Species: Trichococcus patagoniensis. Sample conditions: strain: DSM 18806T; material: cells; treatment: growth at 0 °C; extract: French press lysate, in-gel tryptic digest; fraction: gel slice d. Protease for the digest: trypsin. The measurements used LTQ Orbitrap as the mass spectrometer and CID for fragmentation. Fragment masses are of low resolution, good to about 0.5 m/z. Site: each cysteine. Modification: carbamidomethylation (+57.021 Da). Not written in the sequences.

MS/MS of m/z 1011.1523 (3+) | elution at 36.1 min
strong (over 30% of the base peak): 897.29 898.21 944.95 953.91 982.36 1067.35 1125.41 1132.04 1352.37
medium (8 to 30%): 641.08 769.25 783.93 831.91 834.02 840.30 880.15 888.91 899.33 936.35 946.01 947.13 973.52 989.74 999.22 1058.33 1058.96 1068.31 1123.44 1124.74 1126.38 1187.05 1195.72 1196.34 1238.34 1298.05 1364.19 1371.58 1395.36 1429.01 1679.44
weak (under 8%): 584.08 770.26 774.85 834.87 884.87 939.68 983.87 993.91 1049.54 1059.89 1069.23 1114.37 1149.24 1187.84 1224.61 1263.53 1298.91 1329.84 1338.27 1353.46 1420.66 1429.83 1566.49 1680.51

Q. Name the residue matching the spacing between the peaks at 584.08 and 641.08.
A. Gap 57.00: glycine (G), residue mass 57.02.

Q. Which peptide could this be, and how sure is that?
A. IEINQEADHVNTSDINLGGLEQGM[Oxidation]FDR
How sure: 99%

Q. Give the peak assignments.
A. b17^2+ at 953.91, y10 at 1125.41, y7 at 898.21, b21^2+ at 1132.04, b17-H2O^2+ at 944.95, b18^2+ at 982.36, y12 at 1352.37, b16^2+ at 897.29, b20^2+ at 1067.35, y5 at 641.08, y11 at 1238.34, b24^2+ at 1298.05, y10 13C at 1126.38, b14^2+ at 783.93, y6 at 769.25, b16-NH3^2+ or b16-H2O^2+ at 888.91, b22^2+ at 1196.34, b21-NH3^2+ or b21-H2O^2+ at 1123.44, b15^2+ at 840.30, b18-H2O^2+ or y26^3+ at 973.52, b15 at 1679.44, b26^2+ at 1429.01, b25^2+ at 1371.58, y7 13C at 899.33, b20-H2O^2+ at 1058.33, b22-H2O^2+ at 1187.05, y25^2+ at 1395.36, y7-H2O at 880.15, b14-H2O^2+ at 774.85, b14 at 1566.49, b11 at 1263.53, b10 at 1149.24, b23^2+ at 1224.61, y12 13C at 1353.46, y4 at 584.08, b15 13C at 1680.51, y16^2+ at 884.87

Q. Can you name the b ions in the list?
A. b10, b11, b14, b15, b16, b17, b18, b20, b21, b22, b23, b24, b25 and b26.

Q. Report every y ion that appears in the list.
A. y4, y5, y6, y7, y10, y11, y12, y16 and y25.

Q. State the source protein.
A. Uncharacterized protein (C8U37_10779, A0A2T5ILL4), residues 56 to 82.

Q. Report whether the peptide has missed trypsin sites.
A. No missed cleavages.